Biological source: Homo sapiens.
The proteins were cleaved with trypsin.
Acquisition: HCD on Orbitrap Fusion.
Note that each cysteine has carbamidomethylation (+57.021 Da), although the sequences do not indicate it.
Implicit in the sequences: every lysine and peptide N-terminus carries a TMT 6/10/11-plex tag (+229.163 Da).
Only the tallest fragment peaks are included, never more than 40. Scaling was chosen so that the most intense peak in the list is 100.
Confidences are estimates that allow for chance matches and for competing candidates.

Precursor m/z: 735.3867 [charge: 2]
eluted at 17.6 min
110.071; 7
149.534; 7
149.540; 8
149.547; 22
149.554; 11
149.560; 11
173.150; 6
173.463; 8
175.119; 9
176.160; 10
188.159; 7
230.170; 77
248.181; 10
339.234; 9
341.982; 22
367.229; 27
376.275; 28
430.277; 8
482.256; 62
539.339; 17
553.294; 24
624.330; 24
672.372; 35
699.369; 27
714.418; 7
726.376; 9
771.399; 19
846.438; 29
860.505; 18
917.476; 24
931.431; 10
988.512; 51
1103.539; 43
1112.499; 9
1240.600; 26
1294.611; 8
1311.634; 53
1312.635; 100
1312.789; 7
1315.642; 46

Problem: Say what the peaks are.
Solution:
ion	m/z
y1	376.275
y2	539.339
y3	699.369
y4	846.438
y5	917.476
y6	988.512
y7	1103.539
b1	367.229
b2	482.256
b3	553.294
b4	624.330
b5	771.399
b6	931.431
a1	339.234
prec-H2O^2	726.376
immonium H	110.071
tag ion	230.170

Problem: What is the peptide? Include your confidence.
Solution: HN(deam)AAFCYK
Confidence: very strong

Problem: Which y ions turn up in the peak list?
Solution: y1, y2, y3, y4, y5, y6 and y7.